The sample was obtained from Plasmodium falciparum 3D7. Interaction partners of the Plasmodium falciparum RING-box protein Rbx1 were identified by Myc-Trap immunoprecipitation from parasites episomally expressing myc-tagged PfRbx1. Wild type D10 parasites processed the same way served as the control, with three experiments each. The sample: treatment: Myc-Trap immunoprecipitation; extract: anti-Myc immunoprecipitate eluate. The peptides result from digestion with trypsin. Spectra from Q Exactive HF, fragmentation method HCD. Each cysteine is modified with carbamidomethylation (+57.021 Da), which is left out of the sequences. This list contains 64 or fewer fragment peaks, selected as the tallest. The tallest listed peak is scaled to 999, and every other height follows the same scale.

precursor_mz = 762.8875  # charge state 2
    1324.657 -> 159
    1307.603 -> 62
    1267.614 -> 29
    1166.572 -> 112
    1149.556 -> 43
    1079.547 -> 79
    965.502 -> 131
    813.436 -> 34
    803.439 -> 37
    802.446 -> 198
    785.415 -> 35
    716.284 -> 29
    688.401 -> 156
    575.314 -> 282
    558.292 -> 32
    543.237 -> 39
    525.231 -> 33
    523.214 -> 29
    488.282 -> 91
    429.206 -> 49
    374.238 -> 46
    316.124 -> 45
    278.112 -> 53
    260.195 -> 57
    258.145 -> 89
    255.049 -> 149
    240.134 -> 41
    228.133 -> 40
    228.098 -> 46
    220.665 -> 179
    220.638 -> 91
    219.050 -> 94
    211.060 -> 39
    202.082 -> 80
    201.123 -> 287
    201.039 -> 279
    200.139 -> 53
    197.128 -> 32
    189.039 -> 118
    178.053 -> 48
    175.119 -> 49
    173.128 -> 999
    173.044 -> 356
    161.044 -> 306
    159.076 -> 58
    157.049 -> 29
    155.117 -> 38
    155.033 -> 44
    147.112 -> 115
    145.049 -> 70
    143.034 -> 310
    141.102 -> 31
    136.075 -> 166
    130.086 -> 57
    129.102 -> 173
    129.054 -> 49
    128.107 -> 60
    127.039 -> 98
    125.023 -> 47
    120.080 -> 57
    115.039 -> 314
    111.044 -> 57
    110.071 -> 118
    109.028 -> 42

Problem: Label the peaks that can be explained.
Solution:
129.102,y1-H2O
130.086,y1-NH3
136.075,immonium Y
147.112,y1
159.076,internal GT
173.128,a2
200.139,internal NL-CO
201.123,b2
202.082,internal SN
228.133,internal NL
240.134,b3-H2O
258.145,b3
260.195,y2
278.112,internal NY
316.124,internal SNN
374.238,y3
429.206,internal NLSN
488.282,y4
543.237,b6-NH3
558.292,y5-NH3
575.314,y5
688.401,y6
785.415,y7-NH3
802.446,y7
965.502,y8
1079.547,y9
1149.556,y10-NH3
1166.572,y10
1267.614,y11
1307.603,y12-NH3
1324.657,y12

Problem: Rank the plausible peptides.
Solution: TVGTSNYNLSNNIK
Assignment confidence: confident

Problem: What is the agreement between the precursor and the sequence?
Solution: The calculated value is m/z 762.8863, and the resulting error is +1.6 ppm.

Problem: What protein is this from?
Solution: HECT-type E3 ubiquitin transferase (PF3D7_0826100, Q8IB94), residues 3760 to 3773.

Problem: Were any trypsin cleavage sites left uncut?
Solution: Missed sites: 0.

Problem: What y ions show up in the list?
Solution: y1, y2, y3, y4, y5, y6, y7, y8, y9, y10, y11 and y12.